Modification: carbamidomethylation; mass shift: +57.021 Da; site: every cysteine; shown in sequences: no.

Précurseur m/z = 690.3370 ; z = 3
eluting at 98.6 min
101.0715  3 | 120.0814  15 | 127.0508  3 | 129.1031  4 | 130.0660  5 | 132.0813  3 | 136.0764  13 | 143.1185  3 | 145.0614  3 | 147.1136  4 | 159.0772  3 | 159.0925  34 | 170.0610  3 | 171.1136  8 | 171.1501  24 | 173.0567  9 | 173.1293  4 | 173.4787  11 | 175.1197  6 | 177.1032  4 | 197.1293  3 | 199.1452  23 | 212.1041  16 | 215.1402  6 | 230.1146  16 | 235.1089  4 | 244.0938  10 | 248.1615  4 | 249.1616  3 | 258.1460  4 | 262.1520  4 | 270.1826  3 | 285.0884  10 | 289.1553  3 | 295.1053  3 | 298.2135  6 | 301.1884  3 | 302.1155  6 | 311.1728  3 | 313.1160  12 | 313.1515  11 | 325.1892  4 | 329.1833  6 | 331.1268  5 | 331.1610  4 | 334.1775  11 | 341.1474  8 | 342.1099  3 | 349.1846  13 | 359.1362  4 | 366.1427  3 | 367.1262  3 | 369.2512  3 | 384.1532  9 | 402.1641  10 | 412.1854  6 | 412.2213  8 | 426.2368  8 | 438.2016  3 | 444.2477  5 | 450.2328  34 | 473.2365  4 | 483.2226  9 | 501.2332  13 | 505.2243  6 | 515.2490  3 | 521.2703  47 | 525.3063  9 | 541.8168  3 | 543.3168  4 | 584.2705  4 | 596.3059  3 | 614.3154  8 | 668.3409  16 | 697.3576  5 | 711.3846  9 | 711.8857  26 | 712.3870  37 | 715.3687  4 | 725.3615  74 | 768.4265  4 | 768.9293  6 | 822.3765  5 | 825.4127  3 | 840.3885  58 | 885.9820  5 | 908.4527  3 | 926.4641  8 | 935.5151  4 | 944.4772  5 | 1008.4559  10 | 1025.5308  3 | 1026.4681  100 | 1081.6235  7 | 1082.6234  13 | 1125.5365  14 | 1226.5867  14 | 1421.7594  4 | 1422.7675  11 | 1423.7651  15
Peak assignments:
| m/z | ion |
|---|---|
| 1026.4681 | y9 |
| 725.3615 | y7 |
| 840.3885 | y8 |
| 521.2703 | y5 |
| 159.0925 | imm W |
| 450.2328 | y4 |
| 668.3409 | y6 |
| 212.1041 | int TQ-H2O |
| 230.1146 | int TQ |
| 120.0814 | imm F |
| 1226.5867 | y11 |
| 1125.5365 | y10 |
| 349.1846 | y3 |
| 501.2332 | b6 |
| 313.1160 | b4-H2O |
| 313.1515 | int TQT-H2O |
| 402.1641 | b5 |
| 244.0938 | b3 |
| 1008.4559 | y9-H2O |
| 173.0567 | b2 |
| 384.1532 | b5-H2O |
| 483.2226 | b6-H2O |
| 926.4641 | b10-H2O |
| 171.1136 | int AV |
| 614.3154 | b7 |
| 329.1833 | int QTV |
| 302.1155 | int WD |
| 505.2243 | y9-NH3++ |
| 215.1402 | int LT |
| 175.1197 | y1 |
| 412.1854 | y8-NH3++ |
| 331.1268 | b4 |
| 697.3576 | b8-H2O |
| 822.3765 | y8-H2O |
| 444.2477 | int LTQT |
| 944.4772 | b10 |
| 331.1610 | int TQT |
| 258.1460 | int SAV |
| 359.1362 | int WDG |
| 262.1520 | y2 |
| 715.3687 | b8 |
| 473.2365 | a6 |
| 101.0715 | imm Q |
| 596.3059 | b7-H2O |
| 1025.5308 | b11-H2O |
| 825.4127 | b9-H2O |
| 197.1293 | int LT-H2O |
| 159.0772 | int AS |
| 143.1185 | int AV-CO |
| 311.1728 | int QTV-H2O |
| 145.0614 | a2 |
ID: GDASAVLTQTVWDGFATSSR
Confidence in the match: 99%
Other candidates: nothing close
Modifications: none | Formula: C89H137N25O32 | Precursor mass error: +1.5 ppm | Matched intensity: 65% | Bond coverage: 18 of 19 | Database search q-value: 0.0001 | Organism: Nitratidesulfovibrio vulgaris | Observed mass: 2067.989 Da | Order taken from the database: G1-D2
Further peaks fit a co-eluting peptide: VVVAYIPNEPPRWPSLTK [z=3] - y1 147.1136, b2 199.1452, y2 248.1615, b3 298.2135, b4 369.2512, y9 1081.6235, y12 1421.7594

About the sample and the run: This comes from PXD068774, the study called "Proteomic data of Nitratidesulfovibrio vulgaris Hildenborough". organism=Nitratidesulfovibrio vulgaris str. Hildenborough. Experimental condition: strain: Hildenborough DSM 644; material: whole cell pellet; treatment: no sulfamethoxazole; dose: 0 µM; medium: hydrogen, acetate, sulfate; time: day 31, late stationary phase; extract: tryptic digest of crude extract. The proteins had been digested by trypsin. Instrument: Orbitrap Fusion (fragmentation by HCD).